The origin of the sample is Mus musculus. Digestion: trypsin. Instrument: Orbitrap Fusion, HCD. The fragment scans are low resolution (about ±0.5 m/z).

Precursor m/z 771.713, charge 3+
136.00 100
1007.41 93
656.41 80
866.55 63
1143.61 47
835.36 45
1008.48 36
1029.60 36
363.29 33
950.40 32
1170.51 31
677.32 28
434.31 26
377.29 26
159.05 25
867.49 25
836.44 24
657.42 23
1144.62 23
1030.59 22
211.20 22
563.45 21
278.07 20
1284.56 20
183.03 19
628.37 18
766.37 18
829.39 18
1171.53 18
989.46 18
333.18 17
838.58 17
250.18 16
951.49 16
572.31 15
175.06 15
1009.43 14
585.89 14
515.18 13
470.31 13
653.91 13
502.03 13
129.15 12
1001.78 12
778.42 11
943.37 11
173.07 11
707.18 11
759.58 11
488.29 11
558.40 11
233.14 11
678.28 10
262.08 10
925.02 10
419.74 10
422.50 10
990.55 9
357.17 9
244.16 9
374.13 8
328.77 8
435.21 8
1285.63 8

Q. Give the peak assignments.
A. 175.06 [y1 +R]; 262.08 [y2 +S]; 333.18 [y3 +A]; 434.31 [y4 +T]; 677.32 [y6 +NE]; 778.42 [y7 +T]; 835.36 [y8 +G]; 950.40 [y9 +D]; 1007.41 [y10 +G]; 1170.51 [y11 +Y]; 585.89 [y11++]; 1284.56 [y12 +N]; 829.39 [y15++ +PLY]; 357.17 [b3 +TVR]; 470.31 [b4 +L]; 656.41 [b5 +W]; 328.77 [b5++]; 377.29 [b6++ +P]; 866.55 [b7 +L]; 1029.60 [b8 +Y]; 1143.61 [b9 +N]; 572.31 [b9++]; 653.91 [b10++ +Y]; 244.16 [y2-H2O]; 989.46 [y10-H2O]; 759.58 [b13-H2O++]; 173.07 [a2]; 628.37 [a5]; 838.58 [a7]; 136.00 [imm. Y]; 159.05 [imm. W]; 435.21 [y4 iso1]; 657.42 [b5 iso1]; 678.28 [y6 iso1]; 836.44 [y8 iso1]; 867.49 [b7 iso1]; 951.49 [y9 iso1]; 990.55 [y10-H2O iso1]; 1008.48 [y10 iso1]; 1030.59 [b8 iso1]; 1144.62 [b9 iso1]; 1171.53 [y11 iso1]; 1285.63 [y12 iso1]

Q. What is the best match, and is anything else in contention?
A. TVRLWPLYNYGDGTNETASR (prob. 99%)

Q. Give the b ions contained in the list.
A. b3, b4, b5, b6, b7, b8, b9 and b10.

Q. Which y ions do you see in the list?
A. y1, y2, y3, y4, y6, y7, y8, y9, y10, y11, y12 and y15.

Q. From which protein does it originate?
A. WD repeat-containing protein 81 (Wdr81, Q5ND34), residues 1664 to 1683.

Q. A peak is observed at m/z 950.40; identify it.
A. The peak at m/z 950.40 comes from y9, that is, the last 9 residues (DGTNETASR), charge 1+.